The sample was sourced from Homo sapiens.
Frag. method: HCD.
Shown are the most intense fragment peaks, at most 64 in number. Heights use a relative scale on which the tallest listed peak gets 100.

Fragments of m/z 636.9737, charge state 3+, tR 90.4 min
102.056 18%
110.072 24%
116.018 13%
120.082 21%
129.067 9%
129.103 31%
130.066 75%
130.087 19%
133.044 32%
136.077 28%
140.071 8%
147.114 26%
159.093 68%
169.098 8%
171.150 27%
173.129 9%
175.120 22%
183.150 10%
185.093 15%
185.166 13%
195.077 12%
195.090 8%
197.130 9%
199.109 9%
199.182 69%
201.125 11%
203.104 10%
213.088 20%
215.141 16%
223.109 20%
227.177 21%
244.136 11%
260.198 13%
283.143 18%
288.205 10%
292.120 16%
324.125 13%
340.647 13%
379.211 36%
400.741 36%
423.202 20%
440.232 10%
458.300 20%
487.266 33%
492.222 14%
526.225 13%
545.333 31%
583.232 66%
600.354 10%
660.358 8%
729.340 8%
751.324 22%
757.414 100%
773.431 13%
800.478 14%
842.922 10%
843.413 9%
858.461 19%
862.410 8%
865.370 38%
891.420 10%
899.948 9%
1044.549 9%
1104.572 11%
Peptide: HGEVC(cam)PANWTPDSPTIK (confidence 99%)
Chemical formula: C83H125N23O27S; Calculated monoisotopic mass: 1907.8836 Da; Precursor error: +8.2 ppm; Intensity explained: 55%; Cleavages seen: 13 of 16; Observed mass: 1907.899 Da; Residues whose order the peaks leave open: H1-G2, E3-V4, P14-T15
Matched peaks: E immonium 102.056, H immonium 110.072, y1-H2O 129.103, y1-NH3 130.087, C(cam) immonium 133.044, y1 147.114, W immonium 159.093, int PA 169.098, int SP 185.093, b2 195.090, int TI-H2O 197.130, int TP 199.109, int PD 213.088, int TI 215.141, y2 260.198, int PAN 283.143, b5^2+ 292.120, b6^2+ 340.647, y7^2+ 379.211, b4 423.202, y4 458.300, b9^2+ 526.225, y5 545.333, b5 583.232, y6 660.358, b7 751.324, y7 757.414, y8 858.461, b8 865.370, y9 1044.549